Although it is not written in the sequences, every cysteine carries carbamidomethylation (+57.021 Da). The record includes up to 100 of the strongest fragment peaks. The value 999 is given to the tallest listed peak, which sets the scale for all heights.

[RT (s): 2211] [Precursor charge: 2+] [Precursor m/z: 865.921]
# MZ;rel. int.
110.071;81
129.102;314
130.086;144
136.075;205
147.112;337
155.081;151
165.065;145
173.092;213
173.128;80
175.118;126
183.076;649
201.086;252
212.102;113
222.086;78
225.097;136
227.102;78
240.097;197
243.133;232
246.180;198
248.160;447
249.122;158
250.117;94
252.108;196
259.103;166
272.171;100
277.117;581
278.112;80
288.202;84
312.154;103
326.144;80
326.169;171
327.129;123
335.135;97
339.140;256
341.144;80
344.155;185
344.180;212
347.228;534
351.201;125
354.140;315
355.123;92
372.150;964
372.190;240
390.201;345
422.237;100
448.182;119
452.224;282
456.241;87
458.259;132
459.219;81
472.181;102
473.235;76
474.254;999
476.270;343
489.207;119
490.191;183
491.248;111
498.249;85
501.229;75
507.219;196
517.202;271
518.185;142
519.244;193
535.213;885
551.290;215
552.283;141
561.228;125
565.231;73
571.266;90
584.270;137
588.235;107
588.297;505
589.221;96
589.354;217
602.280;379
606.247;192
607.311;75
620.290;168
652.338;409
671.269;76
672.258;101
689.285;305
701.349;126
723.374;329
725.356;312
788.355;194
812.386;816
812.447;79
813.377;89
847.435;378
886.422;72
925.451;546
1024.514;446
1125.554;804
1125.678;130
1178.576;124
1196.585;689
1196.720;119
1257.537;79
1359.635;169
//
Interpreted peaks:
147.11	y1 +K
248.16	y2 +T
474.25	y4 +PE
588.30	y5 +N
725.36	y6 +H
812.39	y7 +S
201.09	b2 +(+42.01)-AS
372.15	b4 +GN
535.21	b5 +Y
606.25	b6 +A
129.10	y1-H2O
130.09	y1-NH3
456.24	y4-H2O
571.27	y5-NH3
183.08	b2-H2O
240.10	b3-H2O
354.14	b4-H2O
355.12	b4-NH3
517.20	b5-H2O
518.19	b5-NH3
588.24	b6-H2O
589.22	b6-NH3
689.29	b7-H2O
788.36	b8-H2O
620.29	b12-H2O²⁺
173.09	a2
344.16	a4
507.22	a5
212.10	internal NP
225.10	internal SH
227.10	internal PE
250.12	internal NY-CO
252.11	internal HN
259.10	internal SGN
278.11	internal NY
335.14	internal GNY
339.14	internal SHN
341.14	internal NPE
452.22	internal ISHN
110.07	Imm-H
136.08	Imm-Y
Call: (+42.01)-ASGNYATVISHNPETK
Est. probability: 0.99
PTMs: acetylation on the N-terminus
Elemental formula: C74H115N21O27
Calculated monoisotopic mass: 1729.8271 Da
Protein's organism: Homo sapiens

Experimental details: The sample material stems from Homo sapiens. Conditions of this sample: clinical group: histologically normal; time: adult; material: CD8+ T cells; extract: basic reversed-phase peptide fractionation; method: basic reversed-phase fractionation, LTQ Orbitrap Elite; fraction: 26. Protease used: trypsin. The experiment used HCD for fragmentation.